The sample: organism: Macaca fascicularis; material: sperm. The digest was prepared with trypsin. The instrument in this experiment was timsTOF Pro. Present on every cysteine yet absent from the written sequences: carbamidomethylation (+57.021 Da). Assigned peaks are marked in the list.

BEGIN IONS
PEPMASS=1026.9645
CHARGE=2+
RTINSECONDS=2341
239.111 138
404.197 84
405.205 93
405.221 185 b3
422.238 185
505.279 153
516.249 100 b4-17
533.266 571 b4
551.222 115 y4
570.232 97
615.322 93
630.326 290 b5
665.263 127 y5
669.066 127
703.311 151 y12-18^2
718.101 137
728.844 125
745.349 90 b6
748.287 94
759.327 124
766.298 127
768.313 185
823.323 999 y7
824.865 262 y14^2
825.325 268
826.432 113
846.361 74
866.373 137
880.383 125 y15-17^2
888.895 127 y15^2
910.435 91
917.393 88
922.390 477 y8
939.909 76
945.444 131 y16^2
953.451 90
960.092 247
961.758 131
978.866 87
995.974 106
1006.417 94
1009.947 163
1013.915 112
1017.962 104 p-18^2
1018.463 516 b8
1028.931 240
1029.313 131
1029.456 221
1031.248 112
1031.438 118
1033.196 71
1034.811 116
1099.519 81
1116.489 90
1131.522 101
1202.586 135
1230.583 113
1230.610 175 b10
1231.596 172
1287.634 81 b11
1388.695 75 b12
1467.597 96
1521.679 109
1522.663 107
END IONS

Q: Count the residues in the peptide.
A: Peptide length = 17 residues.

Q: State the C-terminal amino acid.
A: That is arginine (R).

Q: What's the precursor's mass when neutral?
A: From (m/z − 1.00728) × 2 we get 2051.914 Da.

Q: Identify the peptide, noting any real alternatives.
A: YLQQPDCLLVGTNM[Oxidation]DNR
How sure: confident, 99%

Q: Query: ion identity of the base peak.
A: Peak m/z 823.323 -> y7: the last 7 residues (GTNMDNR), charge 1+.

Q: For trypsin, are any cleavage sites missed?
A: None present.

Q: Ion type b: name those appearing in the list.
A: b3, b4, b5, b6, b8, b10, b11 and b12.

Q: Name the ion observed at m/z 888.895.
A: The signal at m/z 888.895 is annotated y15^2: the last 15 residues (QQPDCLLVGTNMDNR), charge 2+.